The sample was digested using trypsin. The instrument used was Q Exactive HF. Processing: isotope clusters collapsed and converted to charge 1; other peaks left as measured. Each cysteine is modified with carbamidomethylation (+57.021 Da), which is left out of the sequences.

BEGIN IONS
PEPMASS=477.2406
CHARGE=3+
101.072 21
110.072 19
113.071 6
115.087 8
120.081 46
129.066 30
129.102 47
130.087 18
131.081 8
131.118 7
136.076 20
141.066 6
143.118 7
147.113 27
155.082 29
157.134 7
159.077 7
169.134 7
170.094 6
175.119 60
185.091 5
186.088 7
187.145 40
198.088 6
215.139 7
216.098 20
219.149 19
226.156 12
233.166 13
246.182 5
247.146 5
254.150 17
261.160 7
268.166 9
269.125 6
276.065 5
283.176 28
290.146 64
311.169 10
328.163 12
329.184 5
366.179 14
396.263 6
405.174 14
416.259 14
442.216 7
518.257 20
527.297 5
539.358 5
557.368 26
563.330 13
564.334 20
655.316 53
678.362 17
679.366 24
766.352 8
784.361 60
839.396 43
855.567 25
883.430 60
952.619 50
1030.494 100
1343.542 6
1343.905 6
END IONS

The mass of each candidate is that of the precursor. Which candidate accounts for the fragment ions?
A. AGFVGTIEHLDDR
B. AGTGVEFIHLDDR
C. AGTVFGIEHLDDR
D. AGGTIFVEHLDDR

D
Matches among the b and y ions: 8 for A, 7 for B, 9 for C and 12 for D.

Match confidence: 0.99
Peaks accounted for:
1030.494	y8
290.146	y2
175.119	y1
784.361	y6
883.430	y7
655.316	y5
120.081	immonium F
187.145	int TI-CO
129.066	b2
101.072	a2
518.257	y4
216.098	int GGT
219.149	int FV-CO
110.072	immonium H
405.174	y3
366.179	int VEH
233.166	int IF-CO
328.163	y5++
766.352	y6-H2O
131.081	int GT-CO
261.160	int IF
159.077	int GT
215.139	int TI
442.216	y7++
186.088	b3
198.088	int GGT-H2O
141.066	int GT-H2O
269.125	b4-H2O
247.146	int FV
329.184	int GGTI